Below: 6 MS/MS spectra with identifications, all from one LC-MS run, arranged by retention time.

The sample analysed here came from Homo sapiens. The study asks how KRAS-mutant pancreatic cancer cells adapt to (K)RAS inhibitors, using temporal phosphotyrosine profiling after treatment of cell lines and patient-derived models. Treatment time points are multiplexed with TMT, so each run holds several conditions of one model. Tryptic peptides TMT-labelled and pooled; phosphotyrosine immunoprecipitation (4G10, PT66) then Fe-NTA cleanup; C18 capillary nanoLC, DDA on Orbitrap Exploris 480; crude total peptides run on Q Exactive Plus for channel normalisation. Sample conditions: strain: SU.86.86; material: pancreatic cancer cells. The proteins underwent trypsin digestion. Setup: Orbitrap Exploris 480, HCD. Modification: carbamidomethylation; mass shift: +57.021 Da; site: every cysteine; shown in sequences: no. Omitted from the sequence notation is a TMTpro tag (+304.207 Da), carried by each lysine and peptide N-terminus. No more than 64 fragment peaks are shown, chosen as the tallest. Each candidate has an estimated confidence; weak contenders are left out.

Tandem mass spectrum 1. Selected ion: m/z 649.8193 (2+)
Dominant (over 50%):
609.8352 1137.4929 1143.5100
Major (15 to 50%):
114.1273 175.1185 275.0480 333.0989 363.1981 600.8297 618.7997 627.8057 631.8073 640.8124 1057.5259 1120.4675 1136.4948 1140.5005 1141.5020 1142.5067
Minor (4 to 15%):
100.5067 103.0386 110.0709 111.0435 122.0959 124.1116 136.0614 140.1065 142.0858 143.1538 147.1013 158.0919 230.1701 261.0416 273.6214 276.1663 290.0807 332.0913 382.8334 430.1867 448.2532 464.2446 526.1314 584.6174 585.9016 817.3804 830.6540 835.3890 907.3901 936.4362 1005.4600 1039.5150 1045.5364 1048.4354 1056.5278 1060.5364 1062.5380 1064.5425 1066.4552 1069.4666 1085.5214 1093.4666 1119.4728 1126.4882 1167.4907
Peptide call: SY[Phospho]VTTSTR, 0.99
Monoisotopic mass: 1297.6240 Da
Precursor mass error: +0.0 ppm
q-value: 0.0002
Protein: Vimentin (VIM, P08670)
Residues: 29-36
Measured neutral mass: 1297.624 Da
Assigned peaks: y1-NH3 158.0919, y1 175.1185, y2 276.1663, y3 363.1981, y4 464.2446, parent-H3PO4²⁺ 600.8297, parent-H2O²⁺ 640.8124, b4-H2O 817.3804, b4 835.3890, y7 907.3901, b5 936.4362, b6-H2O 1005.4600

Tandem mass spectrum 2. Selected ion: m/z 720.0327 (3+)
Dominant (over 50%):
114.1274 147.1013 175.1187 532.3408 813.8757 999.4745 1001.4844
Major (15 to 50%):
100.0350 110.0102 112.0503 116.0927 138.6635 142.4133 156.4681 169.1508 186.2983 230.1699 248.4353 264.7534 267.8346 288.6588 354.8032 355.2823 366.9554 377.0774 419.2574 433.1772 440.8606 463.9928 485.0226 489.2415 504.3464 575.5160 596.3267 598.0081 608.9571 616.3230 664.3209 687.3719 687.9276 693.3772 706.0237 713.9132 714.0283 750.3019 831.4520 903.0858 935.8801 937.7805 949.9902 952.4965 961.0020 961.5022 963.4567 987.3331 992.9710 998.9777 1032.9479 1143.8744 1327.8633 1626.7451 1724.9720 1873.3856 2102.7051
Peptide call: NLPSDYKY[Phospho]AQDR, 0.85; or NLPSDY[Phospho]KYAQDR, 0.15
The fragments leave the site open.
Monoisotopic mass: 2157.0753 Da
Precursor mass error: +0.5 ppm
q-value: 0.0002
Protein: Pleckstrin homology domain-containing family A member 7 (PLEKHA7, Q6IQ23)
Residues: 490-501
Measured neutral mass: 2157.076 Da
Assigned peaks under the best match: y1 175.1187, b1 419.2574, y4 489.2415, a2 504.3464, b2 532.3408, y7²⁺ 664.3209, parent-H3PO4³⁺ 687.3719, b7²⁺ 713.9132, parent-H2O³⁺ 714.0283, y10²⁺ 813.8757, b5 831.4520, y10 1626.7451

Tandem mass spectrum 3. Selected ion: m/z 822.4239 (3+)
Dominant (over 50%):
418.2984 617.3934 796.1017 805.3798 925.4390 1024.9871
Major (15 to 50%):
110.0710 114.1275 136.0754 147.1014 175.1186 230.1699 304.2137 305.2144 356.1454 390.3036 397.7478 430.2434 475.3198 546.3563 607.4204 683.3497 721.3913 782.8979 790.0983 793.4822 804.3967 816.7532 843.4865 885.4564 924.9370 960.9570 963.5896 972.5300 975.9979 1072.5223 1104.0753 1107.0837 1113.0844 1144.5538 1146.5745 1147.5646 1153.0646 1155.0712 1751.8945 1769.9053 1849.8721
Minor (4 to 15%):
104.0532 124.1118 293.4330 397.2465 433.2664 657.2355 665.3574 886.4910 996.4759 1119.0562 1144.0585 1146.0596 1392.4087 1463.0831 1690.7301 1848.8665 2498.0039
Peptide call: LGAAPEEESAY[Phospho]VAGEKR, 0.95
Monoisotopic mass: 2464.2496 Da
Precursor mass error: +0.1 ppm
Protein: NSFL1 cofactor p47 (NSFL1C, Q9UNZ2)
Residues: 157-173
Measured neutral mass: 2464.250 Da
Assigned peaks: immonium Y 136.0754, y1 175.1186, y2²⁺ 304.2137, cleaved tag 305.2144, int(PEE) 356.1454, a1 390.3036, y4²⁺ 397.2465, b1 418.2984, b2 475.3198, b3 546.3563, y2 607.4204, b4 617.3934, y4 793.4822, parent-NH3³⁺ 816.7532, b6 843.4865, y13²⁺ 924.9370, y13²⁺ 13C 925.4390, y6 963.5896, b7 972.5300, y13 1848.8665

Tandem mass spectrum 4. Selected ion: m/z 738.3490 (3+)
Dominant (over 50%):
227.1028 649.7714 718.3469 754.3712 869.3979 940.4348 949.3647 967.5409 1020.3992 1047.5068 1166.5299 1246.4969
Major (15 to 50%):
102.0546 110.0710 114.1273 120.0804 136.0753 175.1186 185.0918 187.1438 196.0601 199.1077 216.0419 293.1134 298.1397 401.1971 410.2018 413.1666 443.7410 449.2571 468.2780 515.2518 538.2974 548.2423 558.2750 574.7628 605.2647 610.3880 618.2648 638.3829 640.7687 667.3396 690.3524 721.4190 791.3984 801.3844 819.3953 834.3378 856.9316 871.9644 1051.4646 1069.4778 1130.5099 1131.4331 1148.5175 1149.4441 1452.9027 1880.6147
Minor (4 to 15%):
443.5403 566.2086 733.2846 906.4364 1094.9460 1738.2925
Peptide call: Y[Phospho]GLTLDPEADSEYLSR, 0.99
Monoisotopic mass: 2212.0262 Da
Precursor mass error: -0.4 ppm
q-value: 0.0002
Protein: Supervillin (SVIL, O95425)
Residues: 120-135
Measured neutral mass: 2212.025 Da
Assigned peaks: immonium E 102.0546, immonium Y 136.0753, y1 175.1186, immonium Y(ph) 216.0419, int(PEA) 298.1397, int(DPEA) 413.1666, y4 538.2974, b1 548.2423, y10-H2O²⁺ 574.7628, b2 605.2647, y5 667.3396, a3 690.3524, b3 718.3469, y6 754.3712, a4 791.3984, b4-H2O 801.3844, b4 819.3953, y7 869.3979, y8 940.4348, b6 1047.5068, y9-H2O 1051.4646, y9 1069.4778, y10-H2O 1148.5175, y10 1166.5299

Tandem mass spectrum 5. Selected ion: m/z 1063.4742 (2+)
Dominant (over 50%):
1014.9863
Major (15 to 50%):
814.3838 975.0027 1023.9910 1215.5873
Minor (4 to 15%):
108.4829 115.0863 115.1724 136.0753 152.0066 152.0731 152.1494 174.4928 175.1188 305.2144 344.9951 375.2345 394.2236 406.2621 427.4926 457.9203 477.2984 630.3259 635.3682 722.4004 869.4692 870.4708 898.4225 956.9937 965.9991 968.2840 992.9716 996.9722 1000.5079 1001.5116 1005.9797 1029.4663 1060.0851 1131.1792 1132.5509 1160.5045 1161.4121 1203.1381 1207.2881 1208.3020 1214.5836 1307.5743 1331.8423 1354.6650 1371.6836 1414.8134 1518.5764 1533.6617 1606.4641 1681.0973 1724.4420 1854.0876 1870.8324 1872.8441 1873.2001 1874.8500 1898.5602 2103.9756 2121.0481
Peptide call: TAGTSFMMT[Phospho]PY[Phospho]VVTR, 0.99
Monoisotopic mass: 2124.9351 Da
Precursor mass error: -0.6 ppm
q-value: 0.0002
Measured neutral mass: 2124.934 Da
Assigned peaks: immonium Y 136.0753, y1 175.1188, cleaved tag 305.2144, y3 375.2345, b1 406.2621, b2 477.2984, b4 635.3682, b5 722.4004, y6 814.3838, b6 869.4692, b7 1000.5079, b7 13C 1001.5116, b9-H3PO4 1214.5836, b9-H3PO4 13C 1215.5873

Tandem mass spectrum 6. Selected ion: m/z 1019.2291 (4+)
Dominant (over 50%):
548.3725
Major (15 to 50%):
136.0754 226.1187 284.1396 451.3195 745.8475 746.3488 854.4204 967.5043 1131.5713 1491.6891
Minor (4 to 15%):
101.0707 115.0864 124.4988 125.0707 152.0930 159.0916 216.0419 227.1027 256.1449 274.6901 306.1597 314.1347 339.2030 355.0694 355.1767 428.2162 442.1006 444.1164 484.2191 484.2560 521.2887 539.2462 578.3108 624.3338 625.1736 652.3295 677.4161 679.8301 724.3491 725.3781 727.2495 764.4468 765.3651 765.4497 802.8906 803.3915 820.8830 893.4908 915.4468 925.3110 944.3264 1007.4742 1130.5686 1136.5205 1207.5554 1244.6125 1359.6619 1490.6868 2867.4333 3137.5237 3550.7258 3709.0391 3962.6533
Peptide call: SEGFELYNNSTQNGSPESPQLPWAEY[Phospho]SEPK, 0.99
Monoisotopic mass: 4072.8865 Da
Precursor mass error: +0.2 ppm
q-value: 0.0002
Protein: Afadin (AFDN, P55196)
Residues: 1126-1155
Measured neutral mass: 4072.887 Da
Assigned peaks: immonium Q 101.0707, immonium Y 136.0754, immonium W 159.0916, immonium Y(ph) 216.0419, int(PQ) 226.1187, int(PE) 227.1027, int(PW-CO) 256.1449, y2²⁺ 274.6901, int(PW) 284.1396, int(SPE) 314.1347, int(PQL) 339.2030, int(PWA) 355.1767, int(AEY[Phospho]) 444.1164, y1 451.3195, int(PWAE) 484.2191, b2 521.2887, int(PESPQ) 539.2462, y2 548.3725, b3 578.3108, int(PESPQL) 652.3295, y3 677.4161, b4 725.3781, int(PWAEY[Phospho]) 727.2495, y9²⁺ 745.8475, y9²⁺ 13C 746.3488, y4 764.4468, b5 854.4204, b6 967.5043, y5 1007.4742, b7 1130.5686, b7 13C 1131.5713, y6 1136.5205, y7 1207.5554, b8 1244.6125, y9 1490.6868